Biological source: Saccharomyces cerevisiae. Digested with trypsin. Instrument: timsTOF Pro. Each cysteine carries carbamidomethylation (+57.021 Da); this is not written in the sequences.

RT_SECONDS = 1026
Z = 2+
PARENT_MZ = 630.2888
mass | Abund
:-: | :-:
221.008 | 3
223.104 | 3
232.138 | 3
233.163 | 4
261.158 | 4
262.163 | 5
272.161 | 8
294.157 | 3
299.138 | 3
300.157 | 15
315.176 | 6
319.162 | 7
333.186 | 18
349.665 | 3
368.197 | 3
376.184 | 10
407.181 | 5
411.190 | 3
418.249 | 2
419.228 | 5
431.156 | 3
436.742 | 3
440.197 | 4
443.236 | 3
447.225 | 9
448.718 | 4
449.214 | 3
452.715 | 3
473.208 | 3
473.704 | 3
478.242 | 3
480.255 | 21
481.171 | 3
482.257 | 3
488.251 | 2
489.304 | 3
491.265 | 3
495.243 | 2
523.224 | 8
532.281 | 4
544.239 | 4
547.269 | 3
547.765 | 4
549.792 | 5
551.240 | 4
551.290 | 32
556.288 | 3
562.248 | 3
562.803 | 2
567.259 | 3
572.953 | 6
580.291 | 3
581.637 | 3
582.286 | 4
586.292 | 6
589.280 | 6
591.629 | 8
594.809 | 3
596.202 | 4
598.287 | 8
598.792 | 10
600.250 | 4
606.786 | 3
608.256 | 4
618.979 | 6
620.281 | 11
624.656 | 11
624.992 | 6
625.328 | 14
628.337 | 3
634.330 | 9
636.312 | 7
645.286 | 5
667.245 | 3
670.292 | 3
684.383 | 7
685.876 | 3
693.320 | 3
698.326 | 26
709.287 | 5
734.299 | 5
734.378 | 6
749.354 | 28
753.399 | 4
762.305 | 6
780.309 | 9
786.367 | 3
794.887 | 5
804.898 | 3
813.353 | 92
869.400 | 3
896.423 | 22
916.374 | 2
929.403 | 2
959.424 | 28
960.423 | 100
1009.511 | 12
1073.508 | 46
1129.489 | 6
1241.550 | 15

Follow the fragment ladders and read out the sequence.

Taking the precursor at m/z 630.2888 with its charge of 2+, we get a neutral mass of 1258.563 Da.

y series (read from the C-terminus; start 19.018, water plus a proton):
y2 232.138: +213.120 = possibly G + R, or N + V (order not shown)
y3 333.186: +101.048 = T
y4 480.255: +147.069 = F
y5 551.290: +71.035 = A
y6 698.326: +147.036 = M(+15.99)
y7 813.353: +115.027 = D
y8 960.423: +147.070 = F
y9 1073.508: +113.085 = L/I
Mass difference, last y ion to MH+: 186.06 = possibly W, or A + D, or E + G (order not shown)

Reading the b ions from the N-terminus, with a proton (1.007) as the start:
b ion 300.157: +299.150 = possibly L/I + W (order not shown)
b ion 447.225: +147.068 = F
b ion 562.248: +115.023 = D
b ion 709.287: +147.039 = M(+15.99)
b ion 780.309: +71.022 = A

These singly charged ions give only part of the sequence: [gap 186.06]LFDM(ox)AFT[gap 213.120]. Mass does not tell L from I, so L stands for either.

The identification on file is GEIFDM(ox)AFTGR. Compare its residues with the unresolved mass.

The gap of 186.06 is GE, calculated 186.064.
The gap of 213.120 is GR, calculated 213.123.
Whole peptide: calculated 1258.565 Da, measured 1258.563.

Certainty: 99%
Peak annotations:
960.42,y8+
813.35,y7+
1073.51,y9+
551.29,y5+
749.35,y7-CH4SO+
698.33,y6+
896.42,y8-CH4SO+
480.26,y4+
333.19,y3+
300.16,b3+
1009.51,y9-CH4SO+
598.79,prec-CH4SO++ 13C
376.18,internal IFD
634.33,y6-CH4SO+
447.23,b4+
780.31,b7+
272.16,a3+
598.29,prec-CH4SO++
762.31,b7-H2O+
315.18,y3-H2O+
645.29,b6-CH4SO+
419.23,a4+
407.18,y7++
709.29,b6+
544.24,b5-H2O+
261.16,internal IF
233.16,internal IF-CO
481.17,internal FDM(ox)A
562.25,b5+
232.14,y2+
349.67,y6++